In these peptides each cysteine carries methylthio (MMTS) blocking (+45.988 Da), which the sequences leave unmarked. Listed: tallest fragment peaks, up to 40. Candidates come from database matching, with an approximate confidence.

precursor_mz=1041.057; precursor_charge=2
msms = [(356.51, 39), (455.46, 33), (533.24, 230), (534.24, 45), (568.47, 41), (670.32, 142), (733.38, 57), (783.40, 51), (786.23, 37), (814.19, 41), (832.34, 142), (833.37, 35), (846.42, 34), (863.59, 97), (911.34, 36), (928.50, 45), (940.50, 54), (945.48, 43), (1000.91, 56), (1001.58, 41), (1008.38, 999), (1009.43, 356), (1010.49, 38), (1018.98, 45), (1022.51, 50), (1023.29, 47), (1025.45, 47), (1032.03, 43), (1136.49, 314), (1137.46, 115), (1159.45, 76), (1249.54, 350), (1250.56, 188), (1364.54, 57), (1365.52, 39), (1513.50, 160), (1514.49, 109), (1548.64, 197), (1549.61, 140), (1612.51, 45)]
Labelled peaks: 533.24 [y(4)+], 534.24 [y(4)+ isotope], 670.32 [y(5)+], 783.40 [y(6)+], 814.19 [b(7)-H2O+], 832.34 [b(7)+], 833.37 [b(7)+ isotope], 863.59 [y(14)++], 911.34 [y(7)+], 945.48 [b(8)+], 1008.38 [y(8)+], 1009.43 [y(8)+ isotope], 1032.03 [parent-H2O++], 1136.49 [y(9)+], 1137.46 [y(9)+ isotope], 1249.54 [y(10)+], 1250.56 [y(10)+ isotope], 1364.54 [y(11)+], 1365.52 [y(11)+ isotope], 1513.50 [y(12)+], 1514.49 [y(12)+ isotope], 1548.64 [b(13)+], 1549.61 [b(13)+ isotope], 1612.51 [y(13)+]
Best candidate: ILELVCDIKPQLHPNFR
Est. probability: 99%
Close rivals: none close
Modifications: only the fixed ones
Elemental formula: C94H153N25O24S2
Calculated mass: 2080.0962 Da
Share of listed intensity explained: 84%
Bonds covered: 11 of 16
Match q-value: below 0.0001
Protein's organism: Bemisia tabaci
Observed mass: 2080.099 Da
Order not fixed by the main ion series: I1-E3, P14-R17

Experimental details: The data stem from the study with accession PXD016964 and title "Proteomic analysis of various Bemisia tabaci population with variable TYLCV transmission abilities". Derived from Bemisia tabaci. Recorded for this sample: material: whole adult insects; medium: cotton seedlings. Cleaved with trypsin. Which instrument? LTQ Orbitrap Velos. Expect fragment mass errors of up to 0.5 m/z.